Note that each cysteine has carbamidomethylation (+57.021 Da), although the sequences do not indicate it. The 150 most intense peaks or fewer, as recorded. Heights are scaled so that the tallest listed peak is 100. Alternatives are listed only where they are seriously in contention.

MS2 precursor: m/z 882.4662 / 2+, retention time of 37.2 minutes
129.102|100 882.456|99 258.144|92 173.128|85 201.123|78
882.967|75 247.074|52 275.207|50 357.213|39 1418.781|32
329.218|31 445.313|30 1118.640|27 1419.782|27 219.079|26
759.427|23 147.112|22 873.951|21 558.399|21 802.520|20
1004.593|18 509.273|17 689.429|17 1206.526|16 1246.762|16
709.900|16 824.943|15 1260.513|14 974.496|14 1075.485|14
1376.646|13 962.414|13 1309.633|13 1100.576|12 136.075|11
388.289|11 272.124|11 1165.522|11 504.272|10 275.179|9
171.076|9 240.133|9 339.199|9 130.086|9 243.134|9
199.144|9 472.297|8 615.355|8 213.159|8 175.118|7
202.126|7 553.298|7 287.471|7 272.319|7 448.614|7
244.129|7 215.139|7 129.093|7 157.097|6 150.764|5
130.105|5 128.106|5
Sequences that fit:
#1 DMVGDKNMALMLGIKK	0.99
Mods: none; Matched intensity: 53%; Backbone bonds with an ion: 12 of 15; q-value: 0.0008; Protein: Putative glycolate oxidase, subunit GlcD (HMP0721_1530, E6MHP5); Species: Pseudoramibacter alactolyticus; Stretches of unproven order: G4-K6, M8-A9
Ions assigned:
129.102: y1-H2O
130.086: y1-NH3
130.105: y1-H2O 13C
147.112: y1
157.097: internal-VG
219.079: a2
244.129: internal-DK
247.074: b2
272.124: internal-VGD
275.207: y2
388.289: y3
445.313: y4
558.399: y5
615.355: y11-NH3++
689.429: y6
709.900: y13++
759.427: y14++
802.520: y7
824.943: y15++
873.951: parent-NH3++
882.456: parent++
962.414: b9
1004.593: y9
1075.485: b10
1118.640: y10
1206.526: b11
1376.646: b13
1418.781: y13
1419.782: y13 13C

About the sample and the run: The study covers Anaerostipes caccae and Pseudoramibacter alactolyticus. Recorded for this sample: material: cells; time: mid-exponential phase. For digestion, trypsin was used. Fragmentation: HCD; instrument: Q Exactive.